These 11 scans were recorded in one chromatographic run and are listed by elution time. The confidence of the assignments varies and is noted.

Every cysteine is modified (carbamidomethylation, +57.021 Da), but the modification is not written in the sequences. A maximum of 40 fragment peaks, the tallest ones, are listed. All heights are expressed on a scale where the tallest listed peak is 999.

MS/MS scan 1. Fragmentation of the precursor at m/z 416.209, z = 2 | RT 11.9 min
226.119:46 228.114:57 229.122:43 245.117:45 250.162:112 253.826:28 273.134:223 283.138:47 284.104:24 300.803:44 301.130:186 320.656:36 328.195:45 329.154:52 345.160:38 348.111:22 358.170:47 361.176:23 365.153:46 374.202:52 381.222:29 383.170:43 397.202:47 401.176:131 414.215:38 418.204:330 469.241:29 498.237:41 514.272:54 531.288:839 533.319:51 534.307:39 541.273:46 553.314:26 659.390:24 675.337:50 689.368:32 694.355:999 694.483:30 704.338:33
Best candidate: HYIGGER
How sure: 99%
Calculated mass: 830.4035 Da
Species: Caulobacter vibrioides
Neutral mass: 830.403 Da
Residues whose order the peaks leave open: G4-E6
Annotation: {"y4": 418.204, "y5 +I": 531.288, "y6 +Y": 694.355, "b2 +HY": 301.130, "b3 +I": 414.215, "b6^2+ +GGE": 329.154, "y4-NH3": 401.176, "a2": 273.134}

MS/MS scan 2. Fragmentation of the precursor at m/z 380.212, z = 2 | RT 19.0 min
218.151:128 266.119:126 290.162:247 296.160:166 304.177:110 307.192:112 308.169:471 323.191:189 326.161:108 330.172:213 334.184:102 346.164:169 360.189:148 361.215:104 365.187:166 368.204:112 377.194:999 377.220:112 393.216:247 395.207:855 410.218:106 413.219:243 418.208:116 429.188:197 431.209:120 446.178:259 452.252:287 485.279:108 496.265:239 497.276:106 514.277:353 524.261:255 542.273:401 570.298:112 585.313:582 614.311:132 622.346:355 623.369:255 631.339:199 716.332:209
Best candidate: HGLSFAK
How sure: 80%
Neutral mass: 758.409 Da
Annotation: {"y2 +AK": 218.151, "y4 +SF": 452.252, "y6 +GL": 622.346, "b3 +HGL": 308.169, "b4 +S": 395.207, "b5 +F": 542.273, "b3-H2O": 290.162, "b4-H2O": 377.194, "b5-H2O": 524.261, "a5": 514.277}

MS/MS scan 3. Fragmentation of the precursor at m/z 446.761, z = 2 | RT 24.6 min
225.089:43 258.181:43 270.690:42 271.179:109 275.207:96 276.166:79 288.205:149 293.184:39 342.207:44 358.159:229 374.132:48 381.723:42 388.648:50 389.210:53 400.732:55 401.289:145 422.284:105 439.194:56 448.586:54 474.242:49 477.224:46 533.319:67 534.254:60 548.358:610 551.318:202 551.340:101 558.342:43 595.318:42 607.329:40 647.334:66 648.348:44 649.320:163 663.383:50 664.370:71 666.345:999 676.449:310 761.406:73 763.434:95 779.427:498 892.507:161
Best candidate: LLDEFKK
How sure: 99%
Calculated mass: 891.5066 Da
Species: Caulobacter vibrioides
Neutral mass: 891.507 Da
Residues whose order the peaks leave open: E4-F5
Annotation: {"y2 +KK": 275.207, "y4 +EF": 551.318, "y4^2+": 276.166, "y5 +D": 666.345, "y6 +L": 779.427, "b3 +LLD": 342.207, "y2-NH3": 258.181, "y5-NH3": 649.320, "parent": 892.507, "internal LDE": 358.159}

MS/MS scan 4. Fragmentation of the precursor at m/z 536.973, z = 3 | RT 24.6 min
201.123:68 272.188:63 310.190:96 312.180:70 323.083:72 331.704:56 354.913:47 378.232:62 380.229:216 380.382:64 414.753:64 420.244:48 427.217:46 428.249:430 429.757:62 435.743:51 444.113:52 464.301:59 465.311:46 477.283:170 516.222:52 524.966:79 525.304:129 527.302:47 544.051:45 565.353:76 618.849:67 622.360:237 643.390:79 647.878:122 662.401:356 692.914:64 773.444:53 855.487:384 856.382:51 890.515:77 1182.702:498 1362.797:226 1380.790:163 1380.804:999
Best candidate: VEPTPRPIPPPPPSK
How sure: 90%
Calculated mass: 1607.9035 Da
Species: Caulobacter vibrioides
Neutral mass: 1607.897 Da
Residues whose order the peaks leave open: V1-E2, P3-T4, P5-I8, P12-K15
Annotation: {"y4": 428.249, "y5 +P": 525.304, "y6 +P": 622.360, "y11": 1182.702, "y13 +PT": 1380.804, "b4": 427.217, "b8": 890.515, "y13-H2O": 1362.797, "a2": 201.123, "internal PRPI": 464.301, "internal PTPRPI": 662.401}

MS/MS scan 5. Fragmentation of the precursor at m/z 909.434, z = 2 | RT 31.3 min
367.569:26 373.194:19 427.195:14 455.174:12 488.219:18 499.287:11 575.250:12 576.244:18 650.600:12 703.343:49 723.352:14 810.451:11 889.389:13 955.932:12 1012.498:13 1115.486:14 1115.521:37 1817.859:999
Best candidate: MQIDSKPEELDEIDR
How sure: 90%
Calculated mass: 1816.8513 Da
Species: Caulobacter vibrioides
Neutral mass: 1816.853 Da
Residues whose order the peaks leave open: M1-I3, P7-R15
Annotation: {"y9": 1115.521, "y12^2+ +DSK": 723.352, "b3 +MQI": 373.194, "b4 +D": 488.219, "b5 +S": 575.250, "b6 +K": 703.343, "parent": 1817.859}

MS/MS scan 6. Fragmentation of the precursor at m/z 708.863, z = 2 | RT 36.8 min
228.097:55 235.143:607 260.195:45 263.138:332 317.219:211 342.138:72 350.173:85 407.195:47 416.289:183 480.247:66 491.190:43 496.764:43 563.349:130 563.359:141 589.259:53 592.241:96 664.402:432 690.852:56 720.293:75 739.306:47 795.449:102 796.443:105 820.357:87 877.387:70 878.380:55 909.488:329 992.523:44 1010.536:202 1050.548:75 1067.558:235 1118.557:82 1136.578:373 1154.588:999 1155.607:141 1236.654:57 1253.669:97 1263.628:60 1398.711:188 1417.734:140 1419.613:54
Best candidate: YVSGTNMTFVGLK
How sure: 99%
Calculated mass: 1415.7119 Da
Species: Caulobacter vibrioides
Neutral mass: 1415.711 Da
Residues whose order the peaks leave open: L12-K13
Annotation: {"y2 +LK": 260.195, "y3 +G": 317.219, "y4 +V": 416.289, "y5 +F": 563.359, "y6 +T": 664.402, "y7 +M": 795.449, "y8 +N": 909.488, "y9 +T": 1010.536, "y10 +G": 1067.558, "y11 +S": 1154.588, "y12 +V": 1253.669, "b2 +YV": 263.138, "b3 +S": 350.173, "b4 +G": 407.195, "y9-H2O": 992.523, "y9-H2O^2+": 496.764, "y10-NH3": 1050.548, "y11-H2O": 1136.578, "a2": 235.143}

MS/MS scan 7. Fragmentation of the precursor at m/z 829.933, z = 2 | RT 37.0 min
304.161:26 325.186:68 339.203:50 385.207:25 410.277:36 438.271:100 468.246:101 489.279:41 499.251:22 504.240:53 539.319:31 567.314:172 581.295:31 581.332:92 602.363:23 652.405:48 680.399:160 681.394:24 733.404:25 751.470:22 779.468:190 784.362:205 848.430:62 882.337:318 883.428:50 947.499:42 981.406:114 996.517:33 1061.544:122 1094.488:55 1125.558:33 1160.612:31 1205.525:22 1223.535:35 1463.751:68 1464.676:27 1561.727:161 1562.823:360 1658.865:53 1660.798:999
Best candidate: LAEANVNVDMIVQSR
How sure: 90%
Calculated mass: 1657.8458 Da
Species: Caulobacter vibrioides
Neutral mass: 1657.851 Da
Residues whose order the peaks leave open: L1-A4, V12-R15
Annotation: {"y4": 489.279, "y5 +I": 602.363, "y6 +M": 733.404, "y7 +D": 848.430, "y8 +V": 947.499, "y9 +N": 1061.544, "y10 +V": 1160.612, "b4": 385.207, "b5 +N": 499.251, "b6-NH3": 581.295, "parent": 1658.865}

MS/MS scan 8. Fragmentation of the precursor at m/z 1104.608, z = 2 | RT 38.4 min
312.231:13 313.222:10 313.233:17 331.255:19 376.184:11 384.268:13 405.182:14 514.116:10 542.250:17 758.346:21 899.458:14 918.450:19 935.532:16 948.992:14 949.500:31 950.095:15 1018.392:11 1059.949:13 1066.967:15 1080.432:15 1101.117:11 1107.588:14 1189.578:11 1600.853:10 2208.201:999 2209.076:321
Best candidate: VVIVANHPTGIGDGVAVYDALK
How sure: 60%
Neutral mass: 2207.201 Da
Annotation: {"y9": 935.532, "y11 +GD": 1107.588, "y18^2+": 899.458, "y19^2+ +V": 948.992, "b3 +VVI": 312.231, "y19^2+ iso1": 949.500}

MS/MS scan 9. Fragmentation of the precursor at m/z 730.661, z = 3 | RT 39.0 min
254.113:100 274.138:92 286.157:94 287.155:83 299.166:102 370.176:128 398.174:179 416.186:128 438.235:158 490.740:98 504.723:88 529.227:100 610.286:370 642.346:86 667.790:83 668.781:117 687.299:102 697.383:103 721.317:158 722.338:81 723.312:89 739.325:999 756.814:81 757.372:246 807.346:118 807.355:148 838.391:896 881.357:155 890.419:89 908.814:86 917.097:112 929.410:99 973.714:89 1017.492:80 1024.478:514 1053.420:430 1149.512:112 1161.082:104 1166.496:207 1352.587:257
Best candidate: DMYDKDLDGIWVEGDAGYK
How sure: 90%
Calculated mass: 2188.9623 Da
Species: Caulobacter vibrioides
Neutral mass: 2188.961 Da
Residues whose order the peaks leave open: D1-L7, D8-G9, G14-D15, A16-K19
Annotation: {"y4": 438.235, "y6 +GD": 610.286, "y7 +E": 739.325, "y8 +V": 838.391, "y9 +W": 1024.478, "b7": 881.357, "b9 +DG": 1053.420, "b10 +I": 1166.496, "b11 +W": 1352.587, "y7-H2O": 721.317, "b11-H2O^2+": 667.790, "internal WV": 286.157}

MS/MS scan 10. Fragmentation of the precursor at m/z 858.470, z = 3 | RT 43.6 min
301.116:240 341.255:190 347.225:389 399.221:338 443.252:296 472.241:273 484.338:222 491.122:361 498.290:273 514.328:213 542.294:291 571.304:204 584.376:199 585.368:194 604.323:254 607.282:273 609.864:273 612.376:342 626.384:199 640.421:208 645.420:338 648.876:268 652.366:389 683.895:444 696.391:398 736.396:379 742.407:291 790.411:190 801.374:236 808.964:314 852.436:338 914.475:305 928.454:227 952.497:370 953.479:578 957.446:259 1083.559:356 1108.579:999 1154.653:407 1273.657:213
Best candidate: KLLAGEIEDGGVIAVGVTDGQLSFGK
How sure: 60%
Neutral mass: 2572.388 Da
Annotation: {"y7": 736.396, "y11": 1108.579, "y12^2+ +V": 604.323, "y14^2+ +IA": 696.391, "b6": 612.376, "b11": 1083.559, "b11^2+": 542.294, "b14^2+ +VIA": 683.895, "b9-NH3": 952.497, "internal DGQ": 301.116}

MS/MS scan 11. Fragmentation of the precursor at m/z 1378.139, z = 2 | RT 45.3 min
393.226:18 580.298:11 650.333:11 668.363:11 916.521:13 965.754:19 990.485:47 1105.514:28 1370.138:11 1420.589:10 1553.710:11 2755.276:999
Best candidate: ISLASGGDDYEIVCAVDPNEAWAFR
How sure: 60%
Neutral mass: 2754.263 Da
Annotation: {"y3 +AFR": 393.226, "y5 +AW": 650.333, "y8 +PNE": 990.485, "y9 +D": 1105.514, "parent": 2755.276}

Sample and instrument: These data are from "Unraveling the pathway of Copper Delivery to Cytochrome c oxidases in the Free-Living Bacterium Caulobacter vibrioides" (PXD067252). Species sampled: Caulobacter vibrioides NA1000. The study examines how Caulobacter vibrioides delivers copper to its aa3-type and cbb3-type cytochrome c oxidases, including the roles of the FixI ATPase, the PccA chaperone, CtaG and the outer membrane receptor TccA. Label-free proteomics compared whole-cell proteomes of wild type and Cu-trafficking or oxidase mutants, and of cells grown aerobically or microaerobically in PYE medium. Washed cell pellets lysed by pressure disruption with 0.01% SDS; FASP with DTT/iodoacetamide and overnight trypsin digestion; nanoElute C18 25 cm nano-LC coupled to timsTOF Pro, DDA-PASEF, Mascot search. The sample: strain: NA1000; material: whole cells. Protein cleavage by trypsin. The mass spectrometer used for acquisition was timsTOF Pro.